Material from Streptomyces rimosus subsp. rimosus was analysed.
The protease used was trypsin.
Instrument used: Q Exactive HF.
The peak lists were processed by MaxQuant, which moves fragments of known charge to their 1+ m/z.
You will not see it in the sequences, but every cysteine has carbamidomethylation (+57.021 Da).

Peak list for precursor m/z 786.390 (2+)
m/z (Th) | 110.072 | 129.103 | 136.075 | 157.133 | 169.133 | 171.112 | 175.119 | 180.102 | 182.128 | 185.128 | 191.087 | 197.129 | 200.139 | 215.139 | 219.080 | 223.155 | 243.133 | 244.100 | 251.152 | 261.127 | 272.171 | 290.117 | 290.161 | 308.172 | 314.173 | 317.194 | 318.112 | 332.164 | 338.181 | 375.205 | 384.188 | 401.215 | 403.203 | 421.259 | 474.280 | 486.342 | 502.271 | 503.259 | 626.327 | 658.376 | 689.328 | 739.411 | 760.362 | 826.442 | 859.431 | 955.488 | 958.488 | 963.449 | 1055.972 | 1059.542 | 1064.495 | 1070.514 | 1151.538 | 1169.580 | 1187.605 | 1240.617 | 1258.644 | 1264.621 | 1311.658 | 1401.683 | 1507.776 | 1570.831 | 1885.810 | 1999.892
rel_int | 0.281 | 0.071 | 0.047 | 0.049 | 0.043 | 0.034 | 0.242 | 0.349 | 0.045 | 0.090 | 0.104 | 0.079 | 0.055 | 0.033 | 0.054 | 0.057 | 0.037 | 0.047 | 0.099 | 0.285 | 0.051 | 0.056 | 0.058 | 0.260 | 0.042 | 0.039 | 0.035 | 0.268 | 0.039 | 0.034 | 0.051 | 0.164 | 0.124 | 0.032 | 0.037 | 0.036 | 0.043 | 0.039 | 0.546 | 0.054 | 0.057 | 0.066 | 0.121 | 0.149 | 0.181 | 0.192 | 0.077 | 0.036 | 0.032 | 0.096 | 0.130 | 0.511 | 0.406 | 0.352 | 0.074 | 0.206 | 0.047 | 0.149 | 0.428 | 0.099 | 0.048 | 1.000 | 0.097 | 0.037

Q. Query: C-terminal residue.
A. Arginine (R)

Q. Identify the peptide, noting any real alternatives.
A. LM[Oxidation]AAVDESIPQPER
Confidence: 0.99

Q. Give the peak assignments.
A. int. AV at 171.11 | y1 at 175.12 | int. M[Oxidation]A-28 at 191.09 | b2-64 at 197.13 | int. M[Oxidation]A at 219.08 | b2 at 261.13 | int. M[Oxidation]AA at 290.12 | b3 at 332.16 | a4 at 375.21 | y3-17 at 384.19 | y3 at 401.22 | b4 at 403.20 | b5 at 502.27 | y5 at 626.33 | y6 at 739.41 | y7 at 826.44 | y8 at 955.49 | y9 at 1070.51 | y10 at 1169.58 | y11 at 1240.62 | y12 at 1311.66

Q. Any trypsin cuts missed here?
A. Zero.

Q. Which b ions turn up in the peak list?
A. b2, b3, b4 and b5.

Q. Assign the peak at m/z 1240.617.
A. m/z 1240.617 corresponds to y11, i.e. the last 11 residues (AVDESIPQPER), charge 1+.